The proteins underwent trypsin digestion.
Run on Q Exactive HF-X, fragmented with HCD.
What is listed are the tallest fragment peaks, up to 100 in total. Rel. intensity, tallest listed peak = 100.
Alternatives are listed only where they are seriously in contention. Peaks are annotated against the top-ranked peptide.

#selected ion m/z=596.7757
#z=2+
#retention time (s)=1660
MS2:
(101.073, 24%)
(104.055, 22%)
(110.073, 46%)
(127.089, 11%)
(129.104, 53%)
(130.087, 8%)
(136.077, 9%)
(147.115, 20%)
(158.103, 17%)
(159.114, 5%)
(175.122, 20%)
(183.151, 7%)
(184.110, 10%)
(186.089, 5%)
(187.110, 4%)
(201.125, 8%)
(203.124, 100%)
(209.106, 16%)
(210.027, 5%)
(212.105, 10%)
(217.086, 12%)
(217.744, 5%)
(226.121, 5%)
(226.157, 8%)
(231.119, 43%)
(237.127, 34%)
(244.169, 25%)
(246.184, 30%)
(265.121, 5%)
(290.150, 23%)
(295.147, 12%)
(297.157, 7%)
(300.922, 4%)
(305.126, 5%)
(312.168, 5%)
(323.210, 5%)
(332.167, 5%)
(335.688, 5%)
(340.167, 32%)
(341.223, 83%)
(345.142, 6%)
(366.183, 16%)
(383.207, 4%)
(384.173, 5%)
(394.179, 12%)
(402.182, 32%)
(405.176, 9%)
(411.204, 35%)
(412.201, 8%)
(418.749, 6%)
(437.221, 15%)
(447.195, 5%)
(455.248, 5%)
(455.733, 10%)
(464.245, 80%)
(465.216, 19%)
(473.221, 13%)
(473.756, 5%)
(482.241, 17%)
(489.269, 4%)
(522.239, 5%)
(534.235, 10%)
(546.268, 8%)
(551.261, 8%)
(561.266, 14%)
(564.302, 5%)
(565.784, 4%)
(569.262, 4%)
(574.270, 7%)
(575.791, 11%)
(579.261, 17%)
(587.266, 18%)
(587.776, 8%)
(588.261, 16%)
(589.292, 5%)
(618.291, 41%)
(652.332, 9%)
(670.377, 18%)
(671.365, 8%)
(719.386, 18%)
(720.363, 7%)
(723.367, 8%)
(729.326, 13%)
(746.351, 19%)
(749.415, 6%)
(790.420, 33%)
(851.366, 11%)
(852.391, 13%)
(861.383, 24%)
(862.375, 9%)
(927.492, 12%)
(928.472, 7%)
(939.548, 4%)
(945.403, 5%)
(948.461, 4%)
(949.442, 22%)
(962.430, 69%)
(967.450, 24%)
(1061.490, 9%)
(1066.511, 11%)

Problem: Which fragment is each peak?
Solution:
175.122  y(1)
290.150  y(2)
405.176  y(3)
561.266  y(5)
618.291  y(6)
746.351  y(7)
861.383  y(8)
962.430  y(9)
1061.490  y(10)
231.119  b(2)
332.167  b(3)
447.195  b(4)
729.326  y(7)-NH3
945.403  y(9)-NH3
522.239  y(10)-H2O^2
203.124  a(2)
587.776  prec-H2O^2
588.261  prec-NH3^2
345.142  internal-TDQ
101.073  Q immonium
104.055  M immonium

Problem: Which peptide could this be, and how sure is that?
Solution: MVTDQGGVDDR
P(correct): 99%
Not ruled out: none